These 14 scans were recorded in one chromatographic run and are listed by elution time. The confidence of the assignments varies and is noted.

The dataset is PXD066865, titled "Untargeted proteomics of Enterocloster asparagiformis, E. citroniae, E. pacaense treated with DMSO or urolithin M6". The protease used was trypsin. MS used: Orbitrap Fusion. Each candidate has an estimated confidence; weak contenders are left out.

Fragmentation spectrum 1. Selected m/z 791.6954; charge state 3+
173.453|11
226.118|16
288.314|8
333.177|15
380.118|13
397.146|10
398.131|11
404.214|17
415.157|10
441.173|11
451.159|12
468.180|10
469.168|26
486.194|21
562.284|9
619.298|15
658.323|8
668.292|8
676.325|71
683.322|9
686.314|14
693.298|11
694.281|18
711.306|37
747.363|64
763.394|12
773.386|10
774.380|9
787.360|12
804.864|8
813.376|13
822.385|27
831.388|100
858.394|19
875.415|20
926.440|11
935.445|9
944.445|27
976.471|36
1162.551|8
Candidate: AGGNDAPQPGSGTTGQTQAGGSAAGEK selected as M+1
ID confidence: highly likely
Modifications: none
Monoisotopic mass: 2371.0636 Da
Intensity explained: 73%
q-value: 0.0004
Protein match: ABC transporter substrate-binding protein (WMQ36_07965, A0ABV1D586)
Stretches of unproven order: A1-D5, P7-Q8, P9-Q16, S22-A23, G25-K27
Fragment ions: 333.177 = y3, 404.214 = y4, 562.284 = y6, 619.298 = y7, 676.325 = y8, 747.363 = y9, 875.415 = y10, 976.471 = y11, 831.388 = y19²⁺, 415.157 = b5, 486.194 = b6, 711.306 = b8, 658.323 = y8-H2O, 858.394 = y10-NH3, 822.385 = y19-H2O²⁺, 397.146 = b5-H2O, 398.131 = b5-NH3, 468.180 = b6-H2O, 469.168 = b6-NH3, 693.298 = b8-H2O, 694.281 = b8-NH3, 226.118 = int. PQ

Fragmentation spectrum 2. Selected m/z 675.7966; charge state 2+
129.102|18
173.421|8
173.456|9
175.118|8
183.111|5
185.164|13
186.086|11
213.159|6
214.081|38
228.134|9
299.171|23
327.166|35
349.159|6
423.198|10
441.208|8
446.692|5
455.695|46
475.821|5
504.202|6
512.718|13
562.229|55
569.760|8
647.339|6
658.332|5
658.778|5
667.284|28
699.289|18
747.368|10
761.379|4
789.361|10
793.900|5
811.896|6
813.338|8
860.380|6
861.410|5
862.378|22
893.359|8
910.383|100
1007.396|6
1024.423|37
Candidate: [+27.9949]-NALNPNHPC[+58.0055]ER
ID confidence: about even
Fragment ions: 175.118 = y1, 562.229 = y4, 699.289 = y5, 813.338 = y6, 910.383 = y7, 455.695 = y7²⁺, 1024.423 = y8, 512.718 = y8²⁺, 214.081 = b2, 327.166 = b3, 441.208 = b4, 789.361 = b7, 893.359 = y7-NH3, 446.692 = y7-H2O²⁺, 1007.396 = y8-NH3, 504.202 = y8-NH3²⁺, 423.198 = b4-H2O, 186.086 = a2, 299.171 = a3, 667.284 = prec-NH3²⁺, 228.134 = int. LN, 349.159 = int. PNH

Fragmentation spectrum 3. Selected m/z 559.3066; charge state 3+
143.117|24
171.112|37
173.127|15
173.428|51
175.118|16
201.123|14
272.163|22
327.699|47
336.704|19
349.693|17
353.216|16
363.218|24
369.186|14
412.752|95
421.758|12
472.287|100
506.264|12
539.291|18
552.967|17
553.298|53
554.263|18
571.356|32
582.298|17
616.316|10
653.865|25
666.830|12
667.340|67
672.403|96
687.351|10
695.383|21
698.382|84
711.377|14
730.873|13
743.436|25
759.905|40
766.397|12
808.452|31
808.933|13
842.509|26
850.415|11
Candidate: RPDNVLIYATSNRR selected as M+1
ID confidence: almost certain
Modifications: none
Monoisotopic mass: 1673.8962 Da
Intensity explained: 21%
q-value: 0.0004
Stretches of unproven order: N4-V5, I7-R13
Fragment ions: 175.118 = y1, 653.865 = y11²⁺, 711.377 = y12²⁺, 759.905 = y13²⁺, 369.186 = b3, 582.298 = b5, 695.383 = b6, 616.316 = y5-NH3, 687.351 = y6-NH3, 850.415 = y7-NH3, 552.967 = prec-H2O³⁺, 553.298 = prec-NH3³⁺

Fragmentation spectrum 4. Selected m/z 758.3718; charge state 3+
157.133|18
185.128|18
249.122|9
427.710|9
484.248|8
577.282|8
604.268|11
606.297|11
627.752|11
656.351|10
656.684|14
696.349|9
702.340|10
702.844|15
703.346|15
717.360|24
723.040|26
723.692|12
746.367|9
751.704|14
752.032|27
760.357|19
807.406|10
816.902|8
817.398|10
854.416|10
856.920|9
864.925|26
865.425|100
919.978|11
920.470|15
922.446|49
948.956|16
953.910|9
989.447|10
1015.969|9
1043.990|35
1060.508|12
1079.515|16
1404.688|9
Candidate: IAGGENPLDGTSVHPESYEVAK selected as M+3
ID confidence: about even
Fragment ions: 696.349 = y6, 922.446 = y8, 702.340 = y13²⁺, 864.925 = y16²⁺, 185.128 = b2, 157.133 = a2, 702.844 = y13²⁺ 13C, 703.346 = y13²⁺ 13C2, 865.425 = y16²⁺ 13C

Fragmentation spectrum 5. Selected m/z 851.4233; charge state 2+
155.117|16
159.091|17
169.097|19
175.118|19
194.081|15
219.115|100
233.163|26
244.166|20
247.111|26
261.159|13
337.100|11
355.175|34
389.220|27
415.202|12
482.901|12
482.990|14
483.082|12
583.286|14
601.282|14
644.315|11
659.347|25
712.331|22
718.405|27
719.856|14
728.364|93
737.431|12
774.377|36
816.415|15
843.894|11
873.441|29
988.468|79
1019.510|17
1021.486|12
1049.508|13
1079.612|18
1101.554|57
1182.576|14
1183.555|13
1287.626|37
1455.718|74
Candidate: M[Oxidation]VPAWLDVDQENLR
ID confidence: highly likely
Modifications: oxidation on M1
Monoisotopic mass: 1700.8192 Da
Intensity explained: 68%
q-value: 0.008
Protein match: Small ribosomal subunit protein uS4 (rpsD, C0CVG0)
Stretches of unproven order: M1-V2, P3-A4, Q10-L13
Fragment ions: 175.118 = y1, 659.347 = y5, 774.377 = y6, 873.441 = y7, 988.468 = y8, 1101.554 = y9, 1287.626 = y10, 644.315 = y10²⁺, 1455.718 = y12, 728.364 = y12²⁺, 247.111 = b2, 415.202 = b4, 601.282 = b5, 719.856 = y12-NH3²⁺, 219.115 = a2, 169.097 = int. PA, 355.175 = int. PAW, 583.286 = int. PAWLD, 159.091 = immonium W

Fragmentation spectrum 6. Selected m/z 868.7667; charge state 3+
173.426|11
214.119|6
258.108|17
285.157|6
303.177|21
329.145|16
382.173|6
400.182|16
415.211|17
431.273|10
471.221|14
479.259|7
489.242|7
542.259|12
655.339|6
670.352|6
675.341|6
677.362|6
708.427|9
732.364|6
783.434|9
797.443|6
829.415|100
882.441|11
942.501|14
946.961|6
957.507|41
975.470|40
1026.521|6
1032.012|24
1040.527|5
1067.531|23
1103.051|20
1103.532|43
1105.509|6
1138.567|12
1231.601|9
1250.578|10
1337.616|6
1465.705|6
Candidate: KAAEAAAAIGEGLQ[+0.9840]AFC[+58.0055]IPGSVADQR selected as M+1
ID confidence: more likely than not
Other possibilities: KAAEAAAAIGEGLQAFC[+58.0055]IPGSVADQR selected as M+2, less likely
A deamidated peptide is hard to tell from a heavier isotope of the unmodified one.
Protein match: GGGtGRT protein (CLOSTASPAR_01821, C0CXU6)
Fragment ions for the leading candidate: 303.177 = y2, 489.242 = y4, 675.341 = y6, 732.364 = y7, 829.415 = y8, 415.211 = y8²⁺, 942.501 = y9, 1250.578 = y11, 797.443 = b9, 1040.527 = b12, 677.362 = b15²⁺, 214.119 = int. AAA, 285.157 = int. AAAA

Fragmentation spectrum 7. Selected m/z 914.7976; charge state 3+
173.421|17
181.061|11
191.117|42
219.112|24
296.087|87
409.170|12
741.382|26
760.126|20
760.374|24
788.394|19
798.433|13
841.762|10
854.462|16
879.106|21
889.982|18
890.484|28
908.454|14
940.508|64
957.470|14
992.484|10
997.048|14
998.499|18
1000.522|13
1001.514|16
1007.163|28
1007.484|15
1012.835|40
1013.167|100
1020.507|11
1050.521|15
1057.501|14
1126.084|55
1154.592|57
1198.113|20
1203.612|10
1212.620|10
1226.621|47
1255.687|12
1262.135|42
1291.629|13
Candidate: AFAGSGPC[+58.0055]LTALLNGQGQEAANALRPR selected as M+1
ID confidence: highly likely
Protein match: DegV family protein (WMQ36_24325, A0ABV1DCK0)
Fragment ions: 741.382 = y14²⁺, 854.462 = y16²⁺, 889.982 = y17²⁺, 940.508 = y18²⁺, 997.048 = y19²⁺, 1126.084 = y21²⁺, 1154.592 = y22²⁺, 1198.113 = y23²⁺, 1226.621 = y24²⁺, 1262.135 = y25²⁺, 841.762 = y25³⁺, 219.112 = b2, 191.117 = a2, 908.454 = prec-H2O³⁺, 890.484 = y17²⁺ 13C

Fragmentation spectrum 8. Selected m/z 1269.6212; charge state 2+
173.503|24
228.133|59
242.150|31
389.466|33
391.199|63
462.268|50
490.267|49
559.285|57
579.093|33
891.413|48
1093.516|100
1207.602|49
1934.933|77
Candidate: GVAYVNPDIETTAITTGDWADTVK selected as M+1
ID confidence: about even
Other possibilities: GVAYVN[Deamidated]PDIETTAITTGDWADTVK, less likely
A deamidated peptide is hard to tell from a heavier isotope of the unmodified one.
Fragment ions for the leading candidate: 891.413 = y8, 1093.516 = y10, 228.133 = b3, 391.199 = b4, 490.267 = b5, 462.268 = a5

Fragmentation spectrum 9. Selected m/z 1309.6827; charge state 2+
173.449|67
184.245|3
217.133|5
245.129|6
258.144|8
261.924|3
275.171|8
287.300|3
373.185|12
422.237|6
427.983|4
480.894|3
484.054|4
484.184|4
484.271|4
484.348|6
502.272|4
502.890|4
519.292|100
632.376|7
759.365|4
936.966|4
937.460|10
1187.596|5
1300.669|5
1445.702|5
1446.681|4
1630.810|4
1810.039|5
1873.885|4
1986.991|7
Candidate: MILSETVEQ[Deamidated]REEALNELIPFQK
ID confidence: about even
Other possibilities: MILSETVEQREEALNELIPFQK selected as M+1, about even
A deamidated peptide is hard to tell from a heavier isotope of the unmodified one.
Fragment ions for the leading candidate: 275.171 = y2, 422.237 = y3, 519.292 = y4, 632.376 = y5, 1187.596 = y20²⁺, 245.129 = b2, 1446.681 = b12, 759.365 = b13²⁺, 1630.810 = b14, 1873.885 = b16, 937.460 = b16²⁺, 1986.991 = b17, 258.144 = y2-NH3, 502.272 = y4-NH3, 217.133 = a2, 1300.669 = prec-H2O²⁺, 373.185 = int. PFQ

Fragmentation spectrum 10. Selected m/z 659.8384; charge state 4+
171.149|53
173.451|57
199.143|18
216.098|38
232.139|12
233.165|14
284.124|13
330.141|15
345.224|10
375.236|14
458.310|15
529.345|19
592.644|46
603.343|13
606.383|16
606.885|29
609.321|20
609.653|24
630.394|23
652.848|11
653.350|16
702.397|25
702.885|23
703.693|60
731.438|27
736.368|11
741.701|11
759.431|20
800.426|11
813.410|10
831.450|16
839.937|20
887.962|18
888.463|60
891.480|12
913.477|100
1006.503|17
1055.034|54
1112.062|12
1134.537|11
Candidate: VVSQNPGEPEFHQAVK[Carboxymethyl]EVLDSLR
ID confidence: less likely
Fragment ions: 375.236 = y3, 603.343 = y5, 831.450 = y7, 800.426 = y13²⁺, 913.477 = y15²⁺, 609.321 = y15³⁺, 1006.503 = y17²⁺, 1055.034 = y18²⁺, 703.693 = y18³⁺, 1112.062 = y19²⁺, 741.701 = y19³⁺, 813.410 = y21³⁺, 199.143 = b2, 171.149 = a2, 216.098 = int. SQ, 284.124 = int. PGE, 330.141 = int. SQN, 609.653 = y15³⁺ 13C

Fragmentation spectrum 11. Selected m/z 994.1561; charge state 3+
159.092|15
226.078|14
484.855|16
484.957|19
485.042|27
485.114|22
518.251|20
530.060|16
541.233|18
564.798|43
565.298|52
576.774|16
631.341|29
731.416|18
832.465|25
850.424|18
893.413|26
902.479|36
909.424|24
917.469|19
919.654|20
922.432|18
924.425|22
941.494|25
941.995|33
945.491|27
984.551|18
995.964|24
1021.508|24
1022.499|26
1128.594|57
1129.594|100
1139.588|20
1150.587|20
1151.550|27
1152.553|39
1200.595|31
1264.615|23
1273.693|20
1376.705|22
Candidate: AAC[+58.0055]DTFKLLEIISSDDAPEATVIENQK selected as M+1
ID confidence: about even
Fragment ions: 518.251 = y4, 631.341 = y5, 902.479 = y8, 1128.594 = y10, 564.798 = y10²⁺, 1021.508 = b9, 1376.705 = b12, 565.298 = y10²⁺ 13C, 1129.594 = y10 13C

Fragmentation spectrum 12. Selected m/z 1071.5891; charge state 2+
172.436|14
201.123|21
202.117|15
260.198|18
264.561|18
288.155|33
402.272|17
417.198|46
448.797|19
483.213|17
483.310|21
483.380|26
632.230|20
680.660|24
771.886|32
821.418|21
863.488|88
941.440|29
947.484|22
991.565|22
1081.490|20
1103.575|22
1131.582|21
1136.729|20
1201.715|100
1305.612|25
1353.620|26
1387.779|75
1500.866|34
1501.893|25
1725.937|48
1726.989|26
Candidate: TK[Carboxymethyl]EPGALGEPLYLDVVAALK
ID confidence: more likely than not
Fragment ions: 260.198 = y2, 402.272 = y4, 991.565 = y9, 1201.715 = y11, 1387.779 = y13, 1500.866 = y14, 863.488 = y17²⁺, 288.155 = b2, 417.198 = b3, 771.886 = b14²⁺, 821.418 = b15²⁺

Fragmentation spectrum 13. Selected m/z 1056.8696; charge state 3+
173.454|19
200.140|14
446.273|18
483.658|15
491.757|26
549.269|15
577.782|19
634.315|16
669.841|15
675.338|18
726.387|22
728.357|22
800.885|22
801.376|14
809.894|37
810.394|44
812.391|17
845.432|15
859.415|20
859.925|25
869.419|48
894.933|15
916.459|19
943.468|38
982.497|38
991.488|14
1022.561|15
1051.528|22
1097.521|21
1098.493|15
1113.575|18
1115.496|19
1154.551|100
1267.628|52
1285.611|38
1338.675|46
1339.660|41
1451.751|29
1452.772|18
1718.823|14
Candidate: NIDTIDRN[Deamidated]GDGIIGYVLAIGDIGHNDSIAR
ID confidence: highly likely
Other possibilities: N[Deamidated]IDTIDRNGDGIIGYVLAIGDIGHNDSIAR, less likely
Too few site-determining ions to place the modification firmly.
Modifications: deamidation on N8
Monoisotopic mass: 3167.5847 Da
Intensity explained: 72%
Protein match: Substrate-binding domain-containing protein (WMQ36_30060, A0ABV1DFR0)
Stretches of unproven order: N1-N8, G9-D10, G11-I12, I13-G14, N25-D26, S27-R30
Fragment ions for the leading candidate: 446.273 = y4, 675.338 = y6, 812.391 = y7, 869.419 = y8, 982.497 = y9, 491.757 = y9²⁺, 1097.521 = y10, 549.269 = y10²⁺, 1154.551 = y11, 577.782 = y11²⁺, 1267.628 = y12, 634.315 = y12²⁺, 1338.675 = y13, 669.841 = y13²⁺, 1451.751 = y14, 726.387 = y14²⁺, 1113.575 = y22²⁺, 1115.496 = b10, 1285.611 = b12, 728.357 = b14²⁺, 809.894 = b15²⁺, 859.415 = b16²⁺, 800.885 = b15-H2O²⁺, 801.376 = b15-NH3²⁺, 200.140 = a2, 810.394 = b15²⁺ 13C

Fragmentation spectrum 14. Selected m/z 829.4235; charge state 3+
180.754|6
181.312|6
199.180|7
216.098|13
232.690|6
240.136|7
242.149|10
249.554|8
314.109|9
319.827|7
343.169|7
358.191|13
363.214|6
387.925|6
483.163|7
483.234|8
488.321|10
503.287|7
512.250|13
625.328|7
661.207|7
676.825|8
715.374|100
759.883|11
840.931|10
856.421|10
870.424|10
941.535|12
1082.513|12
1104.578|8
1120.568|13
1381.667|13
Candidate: SNPGGVLN[Deamidated]GAVDIADYLLPDNLTR selected as M+1
ID confidence: highly likely
Modifications: deamidation on N8
Monoisotopic mass: 2484.2496 Da
Intensity explained: 50%
Protein match: Peptidase, S41 family (CLOSTASPAR_02614, C0D033)
Stretches of unproven order: S1-V6, N8-V11, I13-D15, P19-D20, N21-R24
Fragment ions: 503.287 = y4, 715.374 = y6, 358.191 = y6²⁺, 941.535 = y8, 759.883 = y13²⁺, 512.250 = b6, 625.328 = b7, 1082.513 = b12, 1381.667 = b15